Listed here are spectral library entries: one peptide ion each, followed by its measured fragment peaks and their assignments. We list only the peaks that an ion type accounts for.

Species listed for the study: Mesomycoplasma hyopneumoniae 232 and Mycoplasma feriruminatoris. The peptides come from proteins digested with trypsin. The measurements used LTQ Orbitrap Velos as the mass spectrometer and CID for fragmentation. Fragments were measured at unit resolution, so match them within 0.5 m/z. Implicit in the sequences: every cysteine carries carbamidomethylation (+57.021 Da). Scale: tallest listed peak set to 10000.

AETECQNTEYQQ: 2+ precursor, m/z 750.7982
[
431.23, 1442 b4+
438.21, 5393 y3+
567.38, 3097 y4+
591.21, 1882 b5+
668.39, 4656 y5+
669.38, 2615 y5+ iso1
701.37, 3626 b6-H2O+
719.18, 8852 b6+
720.16, 3633 b6+ iso1
764.30, 2328 y6-H2O+
782.42, 3542 y6+
816.29, 1653 b7-NH3+
833.25, 4548 b7+
892.27, 1804 y7-H2O+
910.43, 2507 y7+
916.36, 1862 b8-H2O+
934.31, 3457 b8+
1045.40, 3702 b9-H2O+
1063.41, 10000 b9+
1064.48, 1856 b9+ iso1
1070.44, 4088 y8+
1208.49, 2463 b10-H2O+
1226.52, 3911 b10+
1336.52, 3095 b11-H2O+
1354.53, 7822 b11+
1355.42, 2683 b11+ iso1
]
Confidence: almost certain

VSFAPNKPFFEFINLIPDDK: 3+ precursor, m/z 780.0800
[
262.11, 383 y2+
474.20, 3933 y4+
475.29, 476 y4+ iso1
587.31, 1404 y5+
700.43, 336 y6+
706.34, 760 b12++
744.42, 483 b7+
814.49, 882 y7+
815.56, 599 y7+ iso1
820.05, 1393 b14++
876.68, 5430 b15++
919.19, 457 y15++
924.42, 997 b16-H2O++ or b16-NH3++
933.25, 10000 b16++
967.84, 910 y16++
1003.09, 430 y17++
]
Confidence: almost certain

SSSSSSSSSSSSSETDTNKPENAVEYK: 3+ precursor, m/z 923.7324
[
538.23, 553 y4+
704.57, 542 y12++
755.06, 536 y13++
819.54, 952 y14++
854.01, 4072 y15-H2O++
863.05, 1655 y15++
865.97, 1047 y25+++
949.63, 3206 y8+
993.68, 5029 y18++
1037.28, 6924 y19++
1080.74, 10000 y20++
1124.31, 8521 y21++
1167.77, 9224 y22++
1211.31, 6606 y23++
1254.72, 3359 y24++
1298.01, 1051 y25++
]
Confidence: almost certain